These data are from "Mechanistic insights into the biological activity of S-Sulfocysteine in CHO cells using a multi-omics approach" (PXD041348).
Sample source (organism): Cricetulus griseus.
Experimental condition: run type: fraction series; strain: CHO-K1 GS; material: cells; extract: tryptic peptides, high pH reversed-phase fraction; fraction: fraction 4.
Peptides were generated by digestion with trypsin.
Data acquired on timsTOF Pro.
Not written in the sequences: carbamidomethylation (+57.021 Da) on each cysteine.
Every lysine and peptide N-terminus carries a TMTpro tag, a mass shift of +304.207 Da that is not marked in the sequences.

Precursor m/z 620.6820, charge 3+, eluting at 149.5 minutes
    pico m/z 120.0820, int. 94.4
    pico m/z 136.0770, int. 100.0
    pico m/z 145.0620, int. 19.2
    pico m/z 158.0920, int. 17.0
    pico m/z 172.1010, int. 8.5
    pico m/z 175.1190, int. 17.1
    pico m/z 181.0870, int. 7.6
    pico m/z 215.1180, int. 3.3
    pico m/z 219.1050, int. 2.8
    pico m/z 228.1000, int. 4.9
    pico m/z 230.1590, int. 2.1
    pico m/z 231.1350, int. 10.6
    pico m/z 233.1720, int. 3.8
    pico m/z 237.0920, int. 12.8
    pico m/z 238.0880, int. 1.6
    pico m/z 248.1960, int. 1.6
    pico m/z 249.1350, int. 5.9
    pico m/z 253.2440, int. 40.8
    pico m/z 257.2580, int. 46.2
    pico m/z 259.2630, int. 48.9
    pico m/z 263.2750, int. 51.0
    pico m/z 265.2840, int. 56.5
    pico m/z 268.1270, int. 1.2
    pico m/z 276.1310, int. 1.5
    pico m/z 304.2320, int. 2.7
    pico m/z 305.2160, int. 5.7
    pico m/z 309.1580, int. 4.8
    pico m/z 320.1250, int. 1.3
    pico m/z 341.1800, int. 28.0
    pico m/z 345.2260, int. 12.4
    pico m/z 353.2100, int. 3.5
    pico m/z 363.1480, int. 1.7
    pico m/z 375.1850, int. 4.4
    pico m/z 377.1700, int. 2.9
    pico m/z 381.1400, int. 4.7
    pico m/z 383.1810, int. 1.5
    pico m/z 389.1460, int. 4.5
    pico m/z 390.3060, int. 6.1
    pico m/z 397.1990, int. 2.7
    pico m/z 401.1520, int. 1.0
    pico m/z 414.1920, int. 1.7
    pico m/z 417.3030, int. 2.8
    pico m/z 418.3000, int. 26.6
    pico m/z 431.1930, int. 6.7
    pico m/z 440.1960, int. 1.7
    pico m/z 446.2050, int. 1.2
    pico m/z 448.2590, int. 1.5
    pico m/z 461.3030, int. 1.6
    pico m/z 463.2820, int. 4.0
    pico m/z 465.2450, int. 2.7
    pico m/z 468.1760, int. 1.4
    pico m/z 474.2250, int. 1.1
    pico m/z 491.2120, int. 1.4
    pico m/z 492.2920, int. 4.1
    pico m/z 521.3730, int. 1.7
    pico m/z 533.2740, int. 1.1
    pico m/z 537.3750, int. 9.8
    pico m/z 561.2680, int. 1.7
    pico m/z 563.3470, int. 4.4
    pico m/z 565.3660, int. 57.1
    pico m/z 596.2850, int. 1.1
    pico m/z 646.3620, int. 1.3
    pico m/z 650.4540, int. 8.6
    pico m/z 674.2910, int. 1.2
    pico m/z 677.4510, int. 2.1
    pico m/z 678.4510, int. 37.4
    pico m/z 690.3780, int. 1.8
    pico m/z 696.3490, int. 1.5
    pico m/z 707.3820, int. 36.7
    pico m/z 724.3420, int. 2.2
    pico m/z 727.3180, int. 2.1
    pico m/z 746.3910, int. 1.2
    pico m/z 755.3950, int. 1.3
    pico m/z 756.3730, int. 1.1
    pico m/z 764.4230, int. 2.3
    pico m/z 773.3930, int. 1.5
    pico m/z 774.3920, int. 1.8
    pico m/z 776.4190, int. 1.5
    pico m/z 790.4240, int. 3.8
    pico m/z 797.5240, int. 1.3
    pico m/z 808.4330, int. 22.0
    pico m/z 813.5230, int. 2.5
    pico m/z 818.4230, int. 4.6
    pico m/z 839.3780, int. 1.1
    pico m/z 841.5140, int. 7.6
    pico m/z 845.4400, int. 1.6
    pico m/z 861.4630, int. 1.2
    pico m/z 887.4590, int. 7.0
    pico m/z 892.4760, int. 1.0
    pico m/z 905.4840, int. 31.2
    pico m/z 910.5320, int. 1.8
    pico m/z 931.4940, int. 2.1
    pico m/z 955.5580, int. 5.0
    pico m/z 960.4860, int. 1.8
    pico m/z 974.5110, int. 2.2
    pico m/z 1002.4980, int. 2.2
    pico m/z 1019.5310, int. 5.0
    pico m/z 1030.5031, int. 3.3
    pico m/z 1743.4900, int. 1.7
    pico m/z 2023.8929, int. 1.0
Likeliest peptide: LFIYNPTSGAFLGR 0.99
Mass error: -1.3 ppm
Matched intensity: 53%
Bonds covered: 10 of 13
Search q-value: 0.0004
Protein: Sodium/potassium-transporting ATPase subunit beta (Atp1b3, A0A8C2M508)
Taxon: Cricetulus griseus
Order not fixed by the main ion series: S8-A10, L12-G13
Peak annotations:
136.0770  Imm-Y
120.0820  Imm-F
565.3660  b2
678.4510  b3
707.3820  y7
905.4840  y9
418.3000  b1
808.4330  y8
145.0620  internal-SG
175.1190  y1
158.0920  y1-NH3
345.2260  y3
537.3750  a2
650.4540  a3
841.5140  b4
390.3060  a1
305.2160  tag ion
1019.5310  y10
955.5580  b5
492.2920  y4
790.4240  y8-H2O
813.5230  a4
1002.4980  y10-NH3
561.2680  internal-PTSGAF